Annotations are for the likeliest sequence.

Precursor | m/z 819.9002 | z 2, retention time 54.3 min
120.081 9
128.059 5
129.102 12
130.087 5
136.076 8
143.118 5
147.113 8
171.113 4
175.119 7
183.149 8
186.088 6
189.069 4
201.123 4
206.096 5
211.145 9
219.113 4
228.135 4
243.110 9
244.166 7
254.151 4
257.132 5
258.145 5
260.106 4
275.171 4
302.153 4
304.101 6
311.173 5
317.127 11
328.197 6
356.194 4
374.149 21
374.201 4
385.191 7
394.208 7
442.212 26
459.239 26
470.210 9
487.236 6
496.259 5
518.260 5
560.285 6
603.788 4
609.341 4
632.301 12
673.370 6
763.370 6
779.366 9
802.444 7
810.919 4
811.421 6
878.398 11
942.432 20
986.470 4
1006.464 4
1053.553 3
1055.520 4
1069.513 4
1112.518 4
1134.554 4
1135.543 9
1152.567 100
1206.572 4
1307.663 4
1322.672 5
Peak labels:
m/z 1152.567: y9
m/z 459.239: a5
m/z 374.149: b4
m/z 942.432: y7
m/z 129.102: y1-18
m/z 632.301: y5
m/z 317.127: b3
m/z 470.210: b5-17
m/z 243.110: int. NQ
m/z 1135.543: y9-17
m/z 211.145: int. IP
m/z 779.366: y6
m/z 120.081: immonium F
m/z 183.149: int. IP-28
m/z 147.113: y1
m/z 136.076: immonium Y
m/z 186.088: int. GQ
m/z 487.236: b5
m/z 143.118: int. GI-28
m/z 518.260: y4
m/z 258.145: y2-17
m/z 130.087: y1-17
m/z 1322.672: y11
m/z 275.171: y2
m/z 171.113: int. GI
m/z 356.194: int. GQGI
m/z 1055.520: y8
m/z 1134.554: y9-18
m/z 189.069: b2
Candidate: MGQGIPIYFNQDQK (confidence 99%)
Theoretical neutral mass: 1637.7872 Da; Precursor error: -0.8 ppm; Matched intensity: 63%; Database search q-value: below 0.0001; Neutral mass: 1637.786 Da; Order not shown by the fragments: M1-G2, Q11-D12

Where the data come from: Biological source: Maribacter sp. MAR_2009_72. Sample details: strain: MAR_2009_72 (DSM 29384); material: cells; medium: HaHa_100V with 0.3 g/L casamino acids; treatment: galactose; dose: 2 g/L; time: harvest at OD600 0.25. Protein digestion was performed with trypsin. Instrument: Q Exactive HF, HCD.